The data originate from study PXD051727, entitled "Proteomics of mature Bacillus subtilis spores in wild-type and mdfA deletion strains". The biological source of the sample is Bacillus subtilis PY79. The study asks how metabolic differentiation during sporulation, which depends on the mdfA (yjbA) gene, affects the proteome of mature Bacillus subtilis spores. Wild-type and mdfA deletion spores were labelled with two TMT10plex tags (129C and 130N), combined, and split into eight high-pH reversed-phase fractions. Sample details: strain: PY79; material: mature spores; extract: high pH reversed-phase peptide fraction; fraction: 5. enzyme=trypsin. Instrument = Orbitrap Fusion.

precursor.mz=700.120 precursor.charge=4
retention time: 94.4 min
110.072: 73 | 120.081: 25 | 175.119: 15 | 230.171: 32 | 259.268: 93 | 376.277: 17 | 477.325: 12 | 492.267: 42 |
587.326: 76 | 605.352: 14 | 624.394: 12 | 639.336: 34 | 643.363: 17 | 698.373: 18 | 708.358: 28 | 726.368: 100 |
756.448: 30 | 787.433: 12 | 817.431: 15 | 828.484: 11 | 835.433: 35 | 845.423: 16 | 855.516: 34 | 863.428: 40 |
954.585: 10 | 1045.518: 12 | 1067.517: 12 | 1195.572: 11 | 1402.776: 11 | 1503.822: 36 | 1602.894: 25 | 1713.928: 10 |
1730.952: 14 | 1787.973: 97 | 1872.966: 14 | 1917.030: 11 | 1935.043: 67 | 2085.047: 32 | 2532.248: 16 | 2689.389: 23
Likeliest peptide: [TMT6plex]-FDFSHFGQVTK[TMT6plex]EELEQIER (99%)
Elemental formula: C121[13C]8H195N29[15N]2O38
Calculated mass: 2796.4488 Da
Explained intensity: 65%
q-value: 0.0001
Source protein: Alanine--tRNA ligase (alaS, O34526)
Residues: 598-616
Peak assignments: 175.119 is y1, 787.433 is y6, 1045.518 is y8, 1402.776 is y9, 1503.822 is y10, 1602.894 is y11, 1730.952 is y12, 1787.973 is y13, 1935.043 is y14, 492.267 is b2, 639.336 is b3, 726.368 is b4, 863.428 is b5, 1067.517 is b7, 1195.572 is b8, 1713.928 is y12-NH3, 1917.030 is y14-H2O, 708.358 is b4-H2O, 845.423 is b5-H2O, 698.373 is a4, 835.433 is a5, 110.072 is imm. H, 120.081 is imm. F, 230.171 is intact tag
Likely interfering peptide: [TMT6plex]-QGVEIVVESTGFFTK[TMT6plex] (3+, m/z 700.40): 376.277 is y1, 477.325 is y2, 624.394 is y3, 643.363 is b4, 756.448 is b5, 828.484 is y5, 855.516 is b6, 954.585 is b7